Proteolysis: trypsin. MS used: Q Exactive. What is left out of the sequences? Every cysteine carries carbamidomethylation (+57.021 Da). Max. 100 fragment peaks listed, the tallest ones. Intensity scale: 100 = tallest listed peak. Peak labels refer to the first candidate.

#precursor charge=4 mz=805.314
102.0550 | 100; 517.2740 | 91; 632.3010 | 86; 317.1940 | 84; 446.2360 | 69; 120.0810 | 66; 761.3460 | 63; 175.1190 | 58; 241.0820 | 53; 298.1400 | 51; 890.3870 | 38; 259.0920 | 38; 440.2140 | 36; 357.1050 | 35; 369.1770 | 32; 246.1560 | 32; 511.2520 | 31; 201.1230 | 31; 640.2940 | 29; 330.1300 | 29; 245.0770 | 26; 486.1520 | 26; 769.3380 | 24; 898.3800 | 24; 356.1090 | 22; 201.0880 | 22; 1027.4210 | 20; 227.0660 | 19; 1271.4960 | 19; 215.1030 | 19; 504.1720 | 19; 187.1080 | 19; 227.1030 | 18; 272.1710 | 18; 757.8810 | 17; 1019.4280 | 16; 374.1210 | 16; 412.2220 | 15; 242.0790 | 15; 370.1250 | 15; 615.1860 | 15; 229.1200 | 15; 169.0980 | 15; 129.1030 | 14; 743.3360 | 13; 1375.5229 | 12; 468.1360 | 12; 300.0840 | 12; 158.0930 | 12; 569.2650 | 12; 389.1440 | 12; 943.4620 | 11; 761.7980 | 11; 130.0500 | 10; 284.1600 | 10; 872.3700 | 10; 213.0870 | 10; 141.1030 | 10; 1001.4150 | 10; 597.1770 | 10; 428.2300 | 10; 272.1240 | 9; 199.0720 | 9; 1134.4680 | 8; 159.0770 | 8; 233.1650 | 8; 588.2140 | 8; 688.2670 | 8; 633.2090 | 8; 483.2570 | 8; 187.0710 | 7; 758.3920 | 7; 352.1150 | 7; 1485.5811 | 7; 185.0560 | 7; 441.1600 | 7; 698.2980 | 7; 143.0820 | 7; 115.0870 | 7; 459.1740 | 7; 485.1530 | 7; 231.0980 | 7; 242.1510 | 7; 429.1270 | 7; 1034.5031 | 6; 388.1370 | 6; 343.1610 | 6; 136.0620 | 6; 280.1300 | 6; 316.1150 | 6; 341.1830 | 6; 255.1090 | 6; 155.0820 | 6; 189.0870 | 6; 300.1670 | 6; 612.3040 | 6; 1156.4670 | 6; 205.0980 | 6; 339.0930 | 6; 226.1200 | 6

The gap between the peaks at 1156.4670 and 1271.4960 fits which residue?
Taking the difference yields 115.0290, in agreement with aspartate (D), residue mass 115.0269.

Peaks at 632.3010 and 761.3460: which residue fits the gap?
Gap of 129.0450 observed, consistent with residue mass 129.0426 for glutamate (E).

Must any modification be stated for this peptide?
Yes, record phosphorylation on S18.

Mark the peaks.
y1 +R: 175.1190
y2 +A: 246.1560
y3 +A: 317.1940
y4 +E: 446.2360
y5 +A: 517.2740
y6 +D: 632.3010
y7 +E: 761.3460
y8 +E: 890.3870
y9 +E: 1019.4280
b2 +AP: 169.0980
b3 +E: 298.1400
b4 +A: 369.1770
b5 +A: 440.2140
b6 +A: 511.2520
b7 +E: 640.2940
b8 +E: 769.3380
b9 +E: 898.3800
b10 +E: 1027.4210
b11 +E: 1156.4670
b12 +D: 1271.4960
b14 +VD: 1485.5811
y1-NH3: 158.0930
y3-NH3: 300.1670
y4-H2O: 428.2300
y7-H2O: 743.3360
y8-H2O: 872.3700
y9-H2O: 1001.4150
y13-H3PO4: 1375.5229
y13-H3PO4++: 688.2670
y14-H3PO4++: 761.7980
b3-H2O: 280.1300
a2: 141.1030
a4: 341.1830
a5: 412.2220
a6: 483.2570
a7: 612.3040
int AA-CO: 115.0870
int AA: 143.0820
int DA-CO: 159.0770
int DA: 187.0710
int DV-CO: 187.1080
int EA: 201.0880
int DL-CO: 201.1230
int FG: 205.0980
int DV: 215.1030
int ED-H2O: 227.0660
int PE: 227.1030
int DL: 229.1200
int EE-CO: 231.0980
int EE-H2O: 241.0820
int ED: 245.0770
int EE: 259.0920
int EAA: 272.1240
int EDA: 316.1150
int AEE: 330.1300
int EAAA: 343.1610
int EED-H2O: 356.1090
int EEE-H2O: 370.1250
int EED: 374.1210
int EEE: 388.1370
int AEEE: 459.1740
imm E: 102.0550
imm F: 120.0810

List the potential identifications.
* APEAAAEEEEEDVDLFGS[Phospho]DDEEEDAEAAR - 0.99

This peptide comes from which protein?
Elongation factor 1-beta (NCU06035, Q7S4F0), residues 95 to 123.

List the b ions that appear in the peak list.
b2, b3, b4, b5, b6, b7, b8, b9, b10, b11, b12 and b14.